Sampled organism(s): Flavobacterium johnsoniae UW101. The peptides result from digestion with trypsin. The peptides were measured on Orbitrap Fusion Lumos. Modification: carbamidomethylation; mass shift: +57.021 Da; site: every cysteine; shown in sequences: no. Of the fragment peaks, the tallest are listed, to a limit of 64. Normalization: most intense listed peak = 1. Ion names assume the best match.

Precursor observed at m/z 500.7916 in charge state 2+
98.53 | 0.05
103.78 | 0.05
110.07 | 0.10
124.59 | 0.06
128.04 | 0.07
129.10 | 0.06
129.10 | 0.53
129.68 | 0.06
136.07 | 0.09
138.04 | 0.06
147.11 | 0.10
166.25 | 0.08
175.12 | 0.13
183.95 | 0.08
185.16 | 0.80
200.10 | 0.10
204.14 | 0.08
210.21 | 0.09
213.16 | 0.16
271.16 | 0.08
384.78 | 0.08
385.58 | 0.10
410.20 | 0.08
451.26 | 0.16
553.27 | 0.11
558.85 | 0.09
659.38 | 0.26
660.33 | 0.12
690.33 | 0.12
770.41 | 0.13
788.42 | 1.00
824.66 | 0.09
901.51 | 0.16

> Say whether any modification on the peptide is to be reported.
Negative.

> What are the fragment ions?
147.11 y1
659.38 y5
788.42 y6
901.51 y7
451.26 y7^2
213.16 b2
129.10 y1-H2O
770.41 y6-H2O
185.16 a2

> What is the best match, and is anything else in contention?
VIENEIRK (prob. 95%)

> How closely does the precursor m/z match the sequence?
The error is -2.6 ppm relative to the theoretical m/z of 500.7929.

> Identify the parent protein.
Cytosine-specific methyltransferase (Fjoh_0652, A5FM76), residues 127 to 134.

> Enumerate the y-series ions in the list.
y1, y5, y6 and y7.